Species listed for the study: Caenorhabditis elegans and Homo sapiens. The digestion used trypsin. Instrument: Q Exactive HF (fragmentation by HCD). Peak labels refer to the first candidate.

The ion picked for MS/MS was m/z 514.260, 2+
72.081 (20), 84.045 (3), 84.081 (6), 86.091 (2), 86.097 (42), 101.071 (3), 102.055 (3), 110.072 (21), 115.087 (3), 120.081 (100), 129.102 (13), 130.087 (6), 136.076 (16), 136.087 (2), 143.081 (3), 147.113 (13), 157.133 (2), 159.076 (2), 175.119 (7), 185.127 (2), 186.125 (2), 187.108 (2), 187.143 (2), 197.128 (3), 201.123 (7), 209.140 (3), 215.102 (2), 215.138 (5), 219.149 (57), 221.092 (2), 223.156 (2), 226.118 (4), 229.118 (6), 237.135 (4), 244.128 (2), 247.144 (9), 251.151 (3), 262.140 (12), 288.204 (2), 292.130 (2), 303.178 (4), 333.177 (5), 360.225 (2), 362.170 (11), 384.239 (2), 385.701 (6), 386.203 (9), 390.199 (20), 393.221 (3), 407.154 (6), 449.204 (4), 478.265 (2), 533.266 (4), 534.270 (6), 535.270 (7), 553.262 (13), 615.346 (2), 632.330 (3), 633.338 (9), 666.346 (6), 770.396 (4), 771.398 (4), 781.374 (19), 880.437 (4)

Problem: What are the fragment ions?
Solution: 147.113 is y1 +K, 262.140 is y2 +D, 333.177 is y3 +A, 390.199 is y4 +G, 553.262 is y5 +Y, 666.346 is y6 +L, 781.374 is y7 +D, 880.437 is y8 +V, 247.144 is b2 +FV, 362.170 is b3 +D, 129.102 is y1-H2O, 130.087 is y1-NH3, 244.128 is y2-H2O, 219.149 is a2, 187.108 is internal VD-CO, 201.123 is internal DL-CO, 215.102 is internal VD, 221.092 is internal YG, 229.118 is internal DL, 292.130 is internal YGA, 407.154 is internal YGAD, 449.204 is internal DLYG, 72.081 is V immonium, 84.081 is K-NH3 immonium, 86.097 is L/I immonium, 120.081 is F immonium, 136.076 is Y immonium

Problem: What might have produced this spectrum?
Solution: {"FVDLYGADK": 0.99}

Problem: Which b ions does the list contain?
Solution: b2 and b3.